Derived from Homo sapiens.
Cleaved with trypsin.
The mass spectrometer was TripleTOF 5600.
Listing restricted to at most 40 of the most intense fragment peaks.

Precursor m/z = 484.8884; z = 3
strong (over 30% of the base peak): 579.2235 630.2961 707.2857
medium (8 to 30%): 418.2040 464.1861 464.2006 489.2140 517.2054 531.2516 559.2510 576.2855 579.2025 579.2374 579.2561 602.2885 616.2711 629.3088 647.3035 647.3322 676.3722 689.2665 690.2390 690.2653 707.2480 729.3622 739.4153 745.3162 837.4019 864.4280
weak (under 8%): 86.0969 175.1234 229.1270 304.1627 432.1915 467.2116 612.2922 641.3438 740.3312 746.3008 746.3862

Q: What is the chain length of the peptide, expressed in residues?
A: 13 amino acid residues.

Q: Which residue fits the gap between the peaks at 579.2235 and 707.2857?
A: The gap equals 128.0622 and corresponds to glutamine (Q), which has a residue mass of 128.0586.

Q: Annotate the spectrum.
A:
304.1627,y2
464.1861,y3
579.2235,y4
707.2857,y5
576.2855,b6
647.3035,b7
746.3862,b8
689.2665,y5-H2O
690.2390,y5-NH3
559.2510,b6-NH3
629.3088,b7-H2O
630.2961,b7-NH3
729.3622,b8-NH3
86.0969,immonium L/I

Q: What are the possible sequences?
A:
* LGNYAGAVQDC(cam)ER, probability 0.99

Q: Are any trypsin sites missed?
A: None.

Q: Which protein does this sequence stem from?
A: Small glutamine-rich tetratricopeptide repeat-containing protein alpha (SGTA, O43765), residues 138 to 150.